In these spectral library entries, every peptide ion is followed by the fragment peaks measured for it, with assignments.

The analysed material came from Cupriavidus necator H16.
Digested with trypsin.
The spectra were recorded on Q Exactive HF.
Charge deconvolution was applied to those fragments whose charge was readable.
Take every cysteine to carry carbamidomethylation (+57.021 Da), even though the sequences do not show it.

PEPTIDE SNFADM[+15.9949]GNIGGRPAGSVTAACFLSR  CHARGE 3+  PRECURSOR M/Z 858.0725
112.0877 2 imm R-NH3
115.0508 11 int. GG
115.0869 2
120.0811 56 imm F
120.0910 3
133.0427 2 imm C(cam)
141.1030 2 int. PA-CO
147.1127 2
157.0610 15
158.0933 2 y1-NH3+
167.0455 6
169.0970 2 int. PA
173.0927 2 int. TA
174.0873 8 a2+
175.1189 11 y1+
182.0452 2
184.0724 2 b2-H2O+
185.0561 12 b2-NH3+
191.1183 5 int. FA-CO
201.1240 2 int. VT
202.0825 100 b2+
219.1130 5 int. FA
226.1184 2 int. PAG
234.1245 4 int. NF-CO
245.0942 2
245.1248 2 y2-NH3+
262.1206 2 int. NF
262.1523 4 y2+
263.0701 4 int. DM[+15.9949]
271.1517 5 int. GGR
276.1364 2
304.1292 9
305.2617 2
319.1090 2 int. M[+15.9949]GN
321.1560 3 a3+
331.1393 2 b3-H2O+
332.1230 8 b3-NH3+
334.1425 6 int. FAD
349.1510 31 b3+
375.1663 6
403.1638 4 b4-NH3+
420.1890 6 b4+
518.1910 2 b5-NH3+
522.3095 2 y4+
535.2053 3 b5+
682.3432 3 y5+
753.3695 9 y6+
824.4050 8 y7+
925.4587 13 y8+
1019.5027 3 y20++
1024.5223 2 y9+
1045.0212 5
1045.5096 4
1080.5199 2
1081.0385 2
1081.5599 2
1168.5571 3 y11+
1186.5751 2
1336.6707 17 y13+
1606.8093 9 y16+
1890.9540 7 y19+
1973.9919 6 y20-CH4SO+
2153.0330 5 y21+
2224.0525 5 y22+
Confidence: firm